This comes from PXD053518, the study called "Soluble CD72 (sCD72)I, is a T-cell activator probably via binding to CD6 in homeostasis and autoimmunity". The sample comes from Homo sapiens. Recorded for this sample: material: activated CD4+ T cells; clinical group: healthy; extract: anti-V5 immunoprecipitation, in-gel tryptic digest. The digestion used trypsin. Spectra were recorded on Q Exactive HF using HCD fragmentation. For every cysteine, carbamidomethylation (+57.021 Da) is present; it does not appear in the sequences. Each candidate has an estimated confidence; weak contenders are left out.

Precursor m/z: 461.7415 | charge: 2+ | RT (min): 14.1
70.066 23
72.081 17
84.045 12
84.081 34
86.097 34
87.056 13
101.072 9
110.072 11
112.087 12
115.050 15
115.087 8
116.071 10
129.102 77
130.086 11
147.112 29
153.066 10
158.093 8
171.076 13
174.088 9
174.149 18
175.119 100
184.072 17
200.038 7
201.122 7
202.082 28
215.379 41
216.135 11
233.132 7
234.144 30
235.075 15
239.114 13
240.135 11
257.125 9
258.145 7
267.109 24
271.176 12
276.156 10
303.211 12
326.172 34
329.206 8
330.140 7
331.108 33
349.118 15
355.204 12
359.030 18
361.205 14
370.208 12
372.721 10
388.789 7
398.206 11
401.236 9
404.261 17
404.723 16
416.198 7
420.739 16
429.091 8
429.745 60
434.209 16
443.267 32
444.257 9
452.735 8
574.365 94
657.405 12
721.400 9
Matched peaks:
175.119 y1
303.211 y2
404.261 y3
574.365 y5
721.400 y6
361.205 y6++
404.723 y7++
115.050 b2
202.082 b3
349.118 b4
158.093 y1-NH3
443.267 y4-H2O
444.257 y4-NH3
657.405 y6-CH4SO
329.206 y6-CH4SO++
372.721 y7-CH4SO++
184.072 b3-H2O
331.108 b4-H2O
398.206 b5-CH4SO
87.056 a2
174.088 a3
429.745 parent-CH4SO++
452.735 parent-H2O++
84.081 Imm-K-NH3
86.097 Imm-L/I
112.087 Imm-R-NH3
Putative peptide: GGSM[Oxidation]LGTKR
Est. probability: 99%
Lower-ranked matches: none
Modifications: oxidation on M4
Elemental formula: C36H67N13O13S
Theoretical neutral mass: 921.4702 Da
Error: -1.9 ppm
Cleavages seen: 6 of 8
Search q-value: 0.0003
Protein: ATP-dependent 6-phosphofructokinase, liver type (PFKL, P17858)
Protein positions: 462-470
Taxon: Homo sapiens